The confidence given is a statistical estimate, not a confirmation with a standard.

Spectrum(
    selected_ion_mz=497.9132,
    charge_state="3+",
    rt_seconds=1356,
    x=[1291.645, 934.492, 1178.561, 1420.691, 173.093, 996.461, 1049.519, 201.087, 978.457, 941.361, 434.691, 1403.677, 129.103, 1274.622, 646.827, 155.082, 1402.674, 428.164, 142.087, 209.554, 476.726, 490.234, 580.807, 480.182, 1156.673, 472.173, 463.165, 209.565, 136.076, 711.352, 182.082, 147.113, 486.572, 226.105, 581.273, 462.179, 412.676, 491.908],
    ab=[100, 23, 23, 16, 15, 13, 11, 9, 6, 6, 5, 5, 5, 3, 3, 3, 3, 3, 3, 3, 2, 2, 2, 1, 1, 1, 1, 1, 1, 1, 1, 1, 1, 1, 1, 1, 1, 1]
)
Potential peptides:
* AELEDERKQRSM, probability 90%
Calculated mass: 1490.7147 Da | Precursor error: +2.0 ppm | Intensity explained: 75% | Backbone bonds with an ion: 5 of 11 | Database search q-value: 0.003
Fragment matches: 173.093 is a2, 201.087 is b2, 491.908 is parent-H2O+++, 581.273 is y9-NH3++, 934.492 is y7, 1049.519 is y8, 1178.561 is y9, 1274.622 is y10-NH3, 1291.645 is y10, 1402.674 is y11-H2O, 1403.677 is y11-H2O 13C, 1420.691 is y11

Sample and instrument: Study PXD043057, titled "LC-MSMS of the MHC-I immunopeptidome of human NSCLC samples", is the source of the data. The sample material stems from Homo sapiens. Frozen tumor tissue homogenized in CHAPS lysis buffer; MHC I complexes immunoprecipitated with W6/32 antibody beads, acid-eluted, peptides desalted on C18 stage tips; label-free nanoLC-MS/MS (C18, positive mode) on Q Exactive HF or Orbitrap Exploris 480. Recorded for this sample: material: lung tumor tissue; clinical group: non-small cell lung carcinoma; extract: MHC class I immunoprecipitation (W6/32), eluted peptides. Undigested sample; no protease applied.